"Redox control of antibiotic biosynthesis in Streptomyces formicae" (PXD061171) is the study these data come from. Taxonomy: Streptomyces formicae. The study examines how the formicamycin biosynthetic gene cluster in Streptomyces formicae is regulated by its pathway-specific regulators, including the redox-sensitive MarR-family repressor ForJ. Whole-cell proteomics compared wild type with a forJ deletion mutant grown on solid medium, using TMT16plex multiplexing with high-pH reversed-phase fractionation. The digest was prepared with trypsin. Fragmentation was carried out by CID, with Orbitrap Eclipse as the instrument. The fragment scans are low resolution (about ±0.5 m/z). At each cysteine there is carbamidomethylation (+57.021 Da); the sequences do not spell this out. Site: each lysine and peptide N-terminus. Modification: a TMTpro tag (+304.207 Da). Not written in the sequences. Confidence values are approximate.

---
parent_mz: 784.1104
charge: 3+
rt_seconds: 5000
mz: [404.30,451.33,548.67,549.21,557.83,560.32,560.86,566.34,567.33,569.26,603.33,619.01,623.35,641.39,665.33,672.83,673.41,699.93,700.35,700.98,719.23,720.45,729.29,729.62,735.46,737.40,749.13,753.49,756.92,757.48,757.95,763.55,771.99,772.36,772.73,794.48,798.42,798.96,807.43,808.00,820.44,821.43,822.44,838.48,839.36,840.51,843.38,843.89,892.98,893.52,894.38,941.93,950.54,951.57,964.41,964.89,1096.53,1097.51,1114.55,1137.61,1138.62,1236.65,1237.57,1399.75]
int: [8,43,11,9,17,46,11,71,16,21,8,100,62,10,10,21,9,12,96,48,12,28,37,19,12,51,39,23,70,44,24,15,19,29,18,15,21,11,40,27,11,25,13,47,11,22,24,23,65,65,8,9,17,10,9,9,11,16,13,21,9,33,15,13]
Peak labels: {"y1 +K": 451.33, "y2 +D": 566.34, "y3 +G": 623.35, "y4 +N": 737.40, "y5 +T": 838.48, "y6 +L": 951.57, "y7 +Y": 1114.55, "y7^2+": 557.83, "b1 +V": 404.30, "b4 +YSV": 753.49, "b5 +S": 840.51, "b8 +PTV": 1137.61, "b8^2+": 569.26, "b9 +V": 1236.65, "b9^2+": 619.01, "b10 +Y": 1399.75, "b10^2+": 700.35, "b11^2+ +L": 756.92, "b12^2+ +T": 807.43, "b15^2+ +NGD": 950.54, "y5-H2O": 820.44, "y5-NH3": 821.43, "b4-H2O": 735.46, "b8-H2O^2+": 560.32, "b12-H2O^2+": 798.42, "b14^2+ or y14^2+": 892.98, "y5 13C": 839.36, "b8 13C": 1138.62, "b9 13C": 1237.57}
Leading candidate: VYSVSPTVVYLTNGDK
Probability: 99%
PTMs: only the fixed ones
Elemental formula: C95[13C]14H174N20[15N]4O32
Monoisotopic mass: 2349.3077 Da
Mass error: +0.7 ppm
Intensity explained: 59%
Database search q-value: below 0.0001
Protein: Pyrrolo-quinoline quinone repeat domain-containing protein (KY5_3346c, A0A291QA89)
Residues: 406-421
Organism: Streptomyces formicae
Residues whose order the peaks leave open: Y2-V4, P6-V8